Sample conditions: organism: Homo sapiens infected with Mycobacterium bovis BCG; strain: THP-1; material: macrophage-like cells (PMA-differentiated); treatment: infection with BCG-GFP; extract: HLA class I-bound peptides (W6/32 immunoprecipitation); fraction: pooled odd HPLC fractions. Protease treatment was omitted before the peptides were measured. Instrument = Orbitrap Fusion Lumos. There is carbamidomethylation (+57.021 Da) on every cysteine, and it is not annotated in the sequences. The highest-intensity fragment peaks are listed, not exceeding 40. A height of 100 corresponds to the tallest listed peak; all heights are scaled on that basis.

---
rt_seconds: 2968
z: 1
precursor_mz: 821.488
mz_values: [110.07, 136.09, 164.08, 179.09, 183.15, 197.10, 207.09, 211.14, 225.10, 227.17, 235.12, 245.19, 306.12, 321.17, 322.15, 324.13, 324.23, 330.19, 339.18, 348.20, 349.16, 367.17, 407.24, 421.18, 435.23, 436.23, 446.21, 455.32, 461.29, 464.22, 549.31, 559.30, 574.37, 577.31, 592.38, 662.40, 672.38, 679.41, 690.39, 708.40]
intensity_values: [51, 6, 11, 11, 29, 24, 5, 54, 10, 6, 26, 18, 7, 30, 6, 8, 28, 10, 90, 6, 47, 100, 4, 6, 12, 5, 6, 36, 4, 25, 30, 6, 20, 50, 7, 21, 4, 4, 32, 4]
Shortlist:
#1 AASHPLLL (almost certain, 99%)
Modifications: none
Elemental formula: C38H64N10O10
Monoisotopic mass: 820.4807 Da
Explained intensity: 86%
From protein: Interferon-induced GTP-binding protein Mx1 (MX1, P20591)
Protein positions: 15-22
Explained peaks: y2 = 245.19; y4 = 455.32; y5 = 592.38; y6 = 679.41; b4 = 367.17; b5 = 464.22; b6 = 577.31; b7 = 690.39; y2-H2O = 227.17; b4-H2O = 349.16; b5-H2O = 446.21; b6-H2O = 559.30; b7-H2O = 672.38; a4 = 339.18; a5 = 436.23; a6 = 549.31; a7 = 662.40; internal PL-CO = 183.15; internal SH-CO = 197.10; internal SH-H2O = 207.09; internal PL = 211.14; internal SH = 225.10; internal HP = 235.12; internal SHP = 322.15; internal PLL = 324.23; internal HPL = 348.20; internal SHPL = 435.23; internal HPLL = 461.29; imm(H) = 110.07